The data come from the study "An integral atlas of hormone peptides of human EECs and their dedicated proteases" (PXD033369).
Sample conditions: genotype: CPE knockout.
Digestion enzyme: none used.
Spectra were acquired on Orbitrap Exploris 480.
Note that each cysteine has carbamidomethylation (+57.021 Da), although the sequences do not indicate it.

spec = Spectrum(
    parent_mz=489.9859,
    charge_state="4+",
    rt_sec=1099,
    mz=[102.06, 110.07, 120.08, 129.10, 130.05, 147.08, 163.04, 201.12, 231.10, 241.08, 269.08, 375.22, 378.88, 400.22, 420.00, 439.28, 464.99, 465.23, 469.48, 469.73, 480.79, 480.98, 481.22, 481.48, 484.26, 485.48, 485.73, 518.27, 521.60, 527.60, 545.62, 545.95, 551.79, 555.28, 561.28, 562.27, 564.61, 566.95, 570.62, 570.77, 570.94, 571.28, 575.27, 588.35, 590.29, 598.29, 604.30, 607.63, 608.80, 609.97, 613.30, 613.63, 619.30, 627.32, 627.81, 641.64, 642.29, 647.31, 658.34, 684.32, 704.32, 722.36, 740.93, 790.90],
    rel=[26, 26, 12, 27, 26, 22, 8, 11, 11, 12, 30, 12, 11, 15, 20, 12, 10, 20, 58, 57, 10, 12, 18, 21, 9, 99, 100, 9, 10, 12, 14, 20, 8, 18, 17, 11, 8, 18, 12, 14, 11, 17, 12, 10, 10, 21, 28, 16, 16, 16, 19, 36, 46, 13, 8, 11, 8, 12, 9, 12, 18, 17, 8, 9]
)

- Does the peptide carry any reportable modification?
  No.

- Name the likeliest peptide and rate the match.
  TSRTEELNREVAGHTEQ, 0.90

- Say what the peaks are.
  102.06: immonium E
110.07: immonium H
130.05: y(1)-NH3
147.08: y(1)
231.10: int TE
485.48: precursor-H2O⁴⁺
485.73: precursor-NH3⁴⁺
527.60: b(14)³⁺
561.28: b(15)³⁺
562.27: y(10)-NH3²⁺
570.77: y(10)²⁺
571.28: y(10)²⁺ isotope
575.27: b(5)
590.29: y(15)³⁺
604.30: b(16)³⁺
608.80: b(10)²⁺
619.30: y(16)³⁺
627.32: y(11)²⁺
642.29: y(6)
658.34: b(11)²⁺
704.32: b(6)
722.36: b(13)²⁺
790.90: b(14)²⁺

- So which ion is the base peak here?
  That peak, m/z 485.73, is precursor-NH3⁴⁺: the whole peptide after loss of ammonia.